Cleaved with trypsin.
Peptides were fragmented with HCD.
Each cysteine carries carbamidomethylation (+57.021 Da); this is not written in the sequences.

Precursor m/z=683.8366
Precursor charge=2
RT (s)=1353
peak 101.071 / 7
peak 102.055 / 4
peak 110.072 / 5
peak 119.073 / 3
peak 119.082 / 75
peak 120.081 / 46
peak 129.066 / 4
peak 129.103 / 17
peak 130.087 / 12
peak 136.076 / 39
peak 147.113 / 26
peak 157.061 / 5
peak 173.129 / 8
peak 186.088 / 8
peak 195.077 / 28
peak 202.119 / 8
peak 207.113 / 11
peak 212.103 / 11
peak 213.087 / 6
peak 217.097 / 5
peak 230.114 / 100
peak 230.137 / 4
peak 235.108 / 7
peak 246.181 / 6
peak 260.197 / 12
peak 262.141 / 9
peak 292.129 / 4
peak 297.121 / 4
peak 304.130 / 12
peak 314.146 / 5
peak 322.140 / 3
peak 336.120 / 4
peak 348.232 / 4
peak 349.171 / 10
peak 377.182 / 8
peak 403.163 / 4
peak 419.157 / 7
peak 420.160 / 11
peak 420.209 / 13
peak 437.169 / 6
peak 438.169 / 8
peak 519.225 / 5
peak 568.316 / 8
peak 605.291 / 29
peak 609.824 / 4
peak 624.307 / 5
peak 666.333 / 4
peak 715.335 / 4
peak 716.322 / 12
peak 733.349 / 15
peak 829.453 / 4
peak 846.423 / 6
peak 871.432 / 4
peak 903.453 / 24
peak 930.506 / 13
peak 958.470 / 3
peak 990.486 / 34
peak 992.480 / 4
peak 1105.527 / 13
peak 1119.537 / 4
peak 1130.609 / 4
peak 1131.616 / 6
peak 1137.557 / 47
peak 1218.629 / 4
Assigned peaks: 147.113: y1 +K | 262.141: y2 +D | 349.171: y3 +S | 420.209: y4 +A | 605.291: y6 +GQ | 733.349: y7 +Q | 903.453: y9 +GL | 990.486: y10 +S | 1137.557: y11 +F | 230.114: b2 +TQ | 377.182: b3 +F | 1105.527: b11 | 129.103: y1-H2O | 130.087: y1-NH3 | 715.335: y7-H2O | 716.322: y7-NH3 | 1119.537: y11-H2O | 624.307: y12-H2O++ | 212.103: b2-H2O | 213.087: b2-NH3 | 202.119: a2 | 186.088: internal QG | 207.113: internal FS-CO | 217.097: internal FS-H2O | 235.108: internal FS | 292.129: internal FSG | 314.146: internal QGQ | 101.071: imm(Q) | 120.081: imm(F)
Suggested sequence: TQFSGLQGQASDK [secure]
Molecular formula: C57H91N17O22; Share of listed intensity explained: 61%; Cleavages seen: 9 of 12; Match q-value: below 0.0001; Observed mass: 1365.659 Da; Stretches of unproven order: T1-Q2, G5-L6, G8-Q9